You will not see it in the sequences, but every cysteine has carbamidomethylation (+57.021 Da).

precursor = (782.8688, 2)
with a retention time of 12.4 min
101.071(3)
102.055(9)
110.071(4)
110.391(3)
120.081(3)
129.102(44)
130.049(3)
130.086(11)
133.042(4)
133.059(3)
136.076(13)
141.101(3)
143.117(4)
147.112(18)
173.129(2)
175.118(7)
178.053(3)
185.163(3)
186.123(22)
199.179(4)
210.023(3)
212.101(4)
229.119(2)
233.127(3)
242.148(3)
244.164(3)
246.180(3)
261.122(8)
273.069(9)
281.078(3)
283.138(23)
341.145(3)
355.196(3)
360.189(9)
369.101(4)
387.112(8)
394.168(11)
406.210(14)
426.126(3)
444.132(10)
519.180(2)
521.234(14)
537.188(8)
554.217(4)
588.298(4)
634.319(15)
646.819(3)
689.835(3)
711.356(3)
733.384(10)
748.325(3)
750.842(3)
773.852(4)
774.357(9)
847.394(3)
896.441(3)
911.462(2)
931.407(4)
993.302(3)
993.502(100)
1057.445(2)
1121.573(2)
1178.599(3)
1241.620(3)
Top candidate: (+27.99)-DENGKPYVLDCVK, fairly high, 90%
Formula: C67H105N17O24S
Monoisotopic mass: 1563.7239 Da
Share of listed intensity explained: 73%
Backbone bonds with an ion: 12 of 12
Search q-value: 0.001
Source protein: Aspartate aminotransferase, mitochondrial (aatA, Q55F21)
Order not shown by the fragments: none
Ion assignments:
- 147.112: y1
- 246.180: y2
- 406.210: y3
- 521.234: y4
- 634.319: y5
- 733.384: y6
- 896.441: y7
- 993.502: y8
- 711.356: y12^2
- 273.069: b2
- 387.112: b3
- 444.132: b4
- 931.407: b8
- 129.102: y1-18
- 130.086: y1-17
- 369.101: b3-18
- 426.126: b4-18
- 554.217: b5-18
- 773.852: precursor-18^2
- 774.357: precursor-17^2
- 186.123: internal GK
- 229.119: internal LD
- 233.127: internal PY-28
- 261.122: internal PY
- 360.189: internal PYV
- 588.298: internal PYVLD
- 748.325: internal PYVLDC
- 102.055: Imm-E
- 133.042: Imm-C(cam)
- 136.076: Imm-Y

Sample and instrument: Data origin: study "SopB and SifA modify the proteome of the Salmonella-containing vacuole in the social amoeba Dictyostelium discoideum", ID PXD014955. The study covers Dictyostelium discoideum and Salmonella enterica subsp. enterica serovar Typhimurium str. 14028S. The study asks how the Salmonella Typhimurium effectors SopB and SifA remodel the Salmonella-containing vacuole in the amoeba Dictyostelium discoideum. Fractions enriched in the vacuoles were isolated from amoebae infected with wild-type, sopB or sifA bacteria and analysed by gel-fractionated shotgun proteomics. Sample conditions: fraction: gel slice 6. The peptides result from digestion with trypsin. The spectra come from Q Exactive, and fragmentation was by HCD.